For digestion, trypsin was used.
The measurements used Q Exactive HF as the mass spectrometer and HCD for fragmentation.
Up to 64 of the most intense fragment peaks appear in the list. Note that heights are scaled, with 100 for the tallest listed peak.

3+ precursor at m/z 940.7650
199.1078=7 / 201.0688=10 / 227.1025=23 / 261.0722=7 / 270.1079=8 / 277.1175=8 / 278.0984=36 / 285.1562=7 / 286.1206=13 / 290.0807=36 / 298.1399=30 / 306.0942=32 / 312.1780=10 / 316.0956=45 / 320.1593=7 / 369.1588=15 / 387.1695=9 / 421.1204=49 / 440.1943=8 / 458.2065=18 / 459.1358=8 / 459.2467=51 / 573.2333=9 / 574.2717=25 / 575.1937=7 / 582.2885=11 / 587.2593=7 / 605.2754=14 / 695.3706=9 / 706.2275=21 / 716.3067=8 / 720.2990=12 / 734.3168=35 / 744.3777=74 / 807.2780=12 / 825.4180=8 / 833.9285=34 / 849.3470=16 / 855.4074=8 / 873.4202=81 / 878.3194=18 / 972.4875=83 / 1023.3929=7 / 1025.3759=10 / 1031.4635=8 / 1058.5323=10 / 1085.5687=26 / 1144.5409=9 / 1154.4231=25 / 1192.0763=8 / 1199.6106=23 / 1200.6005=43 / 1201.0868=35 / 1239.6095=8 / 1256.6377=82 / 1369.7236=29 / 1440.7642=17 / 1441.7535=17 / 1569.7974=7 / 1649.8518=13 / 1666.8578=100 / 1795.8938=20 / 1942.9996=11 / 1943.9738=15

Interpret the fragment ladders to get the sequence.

For the precursor at m/z 940.7650 in charge state 3+, the neutral mass is 2819.273 Da.

Starting from water plus a proton (19.018), the y series reads from the C-terminus:
y2 312.1780: +293.1602 = a gap that could be H + R
y3 459.2467: +147.0687 = F
y4 574.2717: +115.0250 = D
y6 744.3777: +170.1060 = a gap that could be A + V, or G + L/I
y7 873.4202: +129.0425 = E
y8 972.4875: +99.0673 = V
y9 1085.5687: +113.0812 = L/I
y10 1199.6106: +114.0419 = N
y11 1256.6377: +57.0271 = G
y12 1369.7236: +113.0859 = L/I
y13 1440.7642: +71.0406 = A
y14 1569.7974: +129.0332 = E
y15 1666.8578: +97.0604 = P
y16 1795.8938: +129.0360 = E
The last y ion falls 1024.39 short of MH+, which corresponds to residues left unassigned

b fragments, read from the N-terminus, starting with one proton (1.007):
b2 306.0942: +305.0869 = a gap that could be C(+71.04) + M
b3 421.1204: +115.0262 = D
b5 575.1937: +154.0733 = a gap that could be G + P
b6 706.2275: +131.0338 = M
b7 807.2780: +101.0505 = T
b8 878.3194: +71.0414 = A
b9 1025.3759: +147.0565 = F
b10 1154.4231: +129.0472 = E

Putting the steps together: [305.0869 Da]D[154.0733 Da]MTAFEPEALGNLVE[170.1060 Da]DF[293.1602 Da]. This is not a full sequence. L stands for leucine or isoleucine, which have the same mass.

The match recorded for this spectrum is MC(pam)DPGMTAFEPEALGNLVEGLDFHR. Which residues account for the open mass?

The gap of 305.0869 is MC(pam), calculated 305.087.
The gap of 154.0733 is PG, calculated 154.074.
The gap of 170.1060 is GL, calculated 170.106.
The gap of 293.1602 is HR, calculated 293.160.
The whole peptide comes to 2819.272 Da, against 2819.273 measured.

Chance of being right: 0.99
Assigned peaks:
1666.86: y15
972.49: y8
1256.64: y11
873.42: y7
744.38: y6
459.25: y3
421.12: b3
1200.60: y22^2
278.10: a2
290.08: internal C(pam)D
833.93: y15^2
306.09: b2
298.14: internal PEA
1369.72: y12
1085.57: y9
1154.42: b10
574.27: y4
1199.61: y10
227.10: internal EP
706.23: b6
1795.89: y16
458.21: internal PGMTA
878.32: b8
1440.76: y13
605.28: internal PGMTAF
286.12: internal PGM
807.28: b7
582.29: internal PEALGN
312.18: y2
1025.38: b9
387.17: internal PGMT
1239.61: y11-NH3
270.11: internal DPG
855.41: y7-H2O
825.42: y15-NH3^2
277.12: internal FE
1192.08: y22-NH3^2
285.16: internal LGN
575.19: b5
320.16: internal TAF
1569.80: y14
199.11: internal EP-CO